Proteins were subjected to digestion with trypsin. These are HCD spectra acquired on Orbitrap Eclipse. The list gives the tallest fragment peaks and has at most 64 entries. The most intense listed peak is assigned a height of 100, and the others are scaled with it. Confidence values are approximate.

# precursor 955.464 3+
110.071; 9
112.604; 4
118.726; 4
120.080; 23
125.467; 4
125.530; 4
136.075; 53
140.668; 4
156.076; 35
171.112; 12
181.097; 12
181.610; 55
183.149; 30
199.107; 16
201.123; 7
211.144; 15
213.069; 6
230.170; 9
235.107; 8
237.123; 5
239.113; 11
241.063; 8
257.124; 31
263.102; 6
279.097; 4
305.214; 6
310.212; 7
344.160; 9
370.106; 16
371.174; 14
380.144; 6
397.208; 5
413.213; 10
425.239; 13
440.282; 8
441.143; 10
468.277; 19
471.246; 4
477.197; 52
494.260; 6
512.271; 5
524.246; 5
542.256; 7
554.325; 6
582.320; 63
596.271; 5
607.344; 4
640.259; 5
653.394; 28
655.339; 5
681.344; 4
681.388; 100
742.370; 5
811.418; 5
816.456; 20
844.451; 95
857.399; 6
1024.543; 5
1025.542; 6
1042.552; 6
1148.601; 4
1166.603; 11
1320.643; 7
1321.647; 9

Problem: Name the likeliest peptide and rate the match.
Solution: (+304.21)-YNVYPTYDFAC(+57.02)PIVDSIEGVTH (very strong, 99%)

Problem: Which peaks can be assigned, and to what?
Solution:
m/z 681.388: b3
m/z 844.451: b4
m/z 582.320: b2
m/z 136.075: immonium Y
m/z 477.197: internal PTYD
m/z 156.076: y1
m/z 257.124: y2
m/z 183.149: internal PI-CO
m/z 653.394: a3
m/z 120.080: immonium F
m/z 816.456: a4
m/z 468.277: b1
m/z 199.107: internal PT
m/z 211.144: internal PI
m/z 371.174: internal C(+57.02)PI
m/z 425.239: internal PIVD
m/z 181.097: internal PT-H2O
m/z 171.112: internal PT-CO
m/z 1166.603: y11
m/z 239.113: y2-H2O
m/z 413.213: y4
m/z 1321.647: b8+i
m/z 110.071: immonium H
m/z 235.107: internal DF-CO
m/z 440.282: a1
m/z 542.256: y5
m/z 310.212: internal PIV
m/z 1320.643: b8
m/z 201.123: internal SI
m/z 1042.552: b6
m/z 263.102: internal DF
m/z 380.144: internal TYD
m/z 857.399: y8
m/z 305.214: tag ion
m/z 554.325: a2
m/z 512.271: internal PIVDS
m/z 742.370: y7
m/z 655.339: y6
m/z 524.246: y5-H2O
m/z 1024.543: b6-H2O
m/z 279.097: internal YD
m/z 1148.601: y11-H2O

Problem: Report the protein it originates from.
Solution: Bifunctional glutamate/proline--tRNA ligase (EPRS1, P07814), residues 371 to 392.

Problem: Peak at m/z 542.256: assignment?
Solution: The signal at m/z 542.256 is annotated y5: the last 5 residues (EGVTH), charge 1+.